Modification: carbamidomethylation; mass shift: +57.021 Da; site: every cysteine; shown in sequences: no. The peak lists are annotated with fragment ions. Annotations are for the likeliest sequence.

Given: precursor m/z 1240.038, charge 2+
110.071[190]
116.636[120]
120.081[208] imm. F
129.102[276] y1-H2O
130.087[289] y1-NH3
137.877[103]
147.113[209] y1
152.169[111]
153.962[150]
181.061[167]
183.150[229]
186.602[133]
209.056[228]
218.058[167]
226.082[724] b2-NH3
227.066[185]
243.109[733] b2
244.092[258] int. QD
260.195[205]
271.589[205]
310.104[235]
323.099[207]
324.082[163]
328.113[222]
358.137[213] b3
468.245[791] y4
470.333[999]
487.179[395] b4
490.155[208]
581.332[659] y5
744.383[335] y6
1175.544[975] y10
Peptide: NQDETEDTELQGMNEYLSSFK via the M+1 peak - very likely
Modifications: none
Molecular formula: C103H156N26O43S
Calculated monoisotopic mass: 2477.0540 Da
Explained intensity: 59%
Cleavages seen: 8 of 20
Source protein: Chromodomain-helicase-DNA-binding protein 4 (CHD4, Q14839)
Precursor neutral mass: 2478.061 Da (M+1 peak)

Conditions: Material from Homo sapiens was analysed. Digestion: trypsin. Fragmentation mode: HCD.